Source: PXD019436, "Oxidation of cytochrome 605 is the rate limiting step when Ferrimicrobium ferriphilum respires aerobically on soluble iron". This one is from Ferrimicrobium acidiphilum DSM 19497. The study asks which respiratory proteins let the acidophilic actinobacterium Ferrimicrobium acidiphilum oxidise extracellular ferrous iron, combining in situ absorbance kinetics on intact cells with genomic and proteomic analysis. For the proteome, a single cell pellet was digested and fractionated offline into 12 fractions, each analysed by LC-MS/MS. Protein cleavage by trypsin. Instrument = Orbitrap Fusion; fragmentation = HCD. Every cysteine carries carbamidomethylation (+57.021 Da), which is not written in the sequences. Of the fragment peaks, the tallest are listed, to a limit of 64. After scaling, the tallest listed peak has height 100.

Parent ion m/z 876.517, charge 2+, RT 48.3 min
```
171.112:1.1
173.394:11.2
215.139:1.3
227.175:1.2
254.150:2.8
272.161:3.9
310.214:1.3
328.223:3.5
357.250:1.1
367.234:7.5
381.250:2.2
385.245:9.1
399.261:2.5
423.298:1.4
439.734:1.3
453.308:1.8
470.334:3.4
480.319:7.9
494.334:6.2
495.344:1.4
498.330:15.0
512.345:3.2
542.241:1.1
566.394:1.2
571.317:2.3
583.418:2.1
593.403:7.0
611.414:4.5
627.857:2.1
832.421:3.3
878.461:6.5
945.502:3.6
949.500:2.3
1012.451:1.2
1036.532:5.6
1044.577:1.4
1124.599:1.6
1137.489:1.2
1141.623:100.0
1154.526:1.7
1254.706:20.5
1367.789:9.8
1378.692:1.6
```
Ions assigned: b2 171.112, TI internal 215.139, IL internal 227.175, b3-H2O 254.150, b3 272.161, LPV internal 310.214, TIL internal 328.223, a4 357.250, b4-H2O 367.234, b4 385.245, LLPV internal 423.298, a5 470.334, b5-H2O 480.319, b5 498.330, y10²⁺ 571.317, a6 583.418, b6-H2O 593.403, b6 611.414, y11²⁺ 627.857, y7 832.421, y8 945.502, y9 1044.577, y10-NH3 1124.599, y10 1141.623, y11 1254.706, y12 1367.789
Ranked matches:
1. AVTILLPVINETEALR (confidence 99%)
PTMs: none | Formula: C79H138N20O24 | Calculated monoisotopic mass: 1751.0193 Da | Intensity explained: 81% | Protein match: Glycosyl transferase family 2 (FEAC_13890, A0A0D8FX89) | Position in protein: 12-27 | Protein's organism: Ferrimicrobium acidiphilum | Neutral mass: 1751.019 Da